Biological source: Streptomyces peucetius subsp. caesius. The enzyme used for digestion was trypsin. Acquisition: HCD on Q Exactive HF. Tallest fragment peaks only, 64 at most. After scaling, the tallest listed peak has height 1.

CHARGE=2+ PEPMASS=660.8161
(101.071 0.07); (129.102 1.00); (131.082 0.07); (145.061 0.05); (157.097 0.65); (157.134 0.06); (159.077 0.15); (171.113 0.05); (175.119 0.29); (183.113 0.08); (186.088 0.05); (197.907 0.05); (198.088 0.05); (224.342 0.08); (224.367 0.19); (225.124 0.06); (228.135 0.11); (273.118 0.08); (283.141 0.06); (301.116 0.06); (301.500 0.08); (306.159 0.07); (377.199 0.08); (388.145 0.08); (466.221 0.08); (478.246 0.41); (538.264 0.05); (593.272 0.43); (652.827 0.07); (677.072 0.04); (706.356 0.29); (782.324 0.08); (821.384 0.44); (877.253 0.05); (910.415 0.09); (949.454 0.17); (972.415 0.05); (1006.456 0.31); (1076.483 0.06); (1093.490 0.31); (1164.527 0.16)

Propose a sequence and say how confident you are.
GVASGQDIDTAMR [confident]

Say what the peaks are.
175.12 = y(1), 306.16 = y(2), 377.20 = y(3), 478.25 = y(4), 593.27 = y(5), 706.36 = y(6), 821.38 = y(7), 1006.46 = y(9), 1093.49 = y(10), 1164.53 = y(11), 157.10 = b(2), 228.14 = b(3), 466.22 = y(8)-18^2, 129.10 = a(2), 131.08 = internal AS-28, 145.06 = internal SG, 159.08 = internal AS, 171.11 = internal VA, 186.09 = internal GQ, 273.12 = internal SGQ, 301.12 = internal GQD, 388.15 = internal SGQD, 101.07 = immonium Q

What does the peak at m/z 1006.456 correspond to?
You are looking at y(9) at m/z 1006.456, which corresponds to the last 9 residues (GQDIDTAMR), charge 1+.

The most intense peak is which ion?
What appears at m/z 129.102 is a(2), namely the first 2 residues (GV), charge 1+, minus CO.

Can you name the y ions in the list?
y1, y2, y3, y4, y5, y6, y7, y9, y10 and y11.

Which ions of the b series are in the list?
b2 and b3.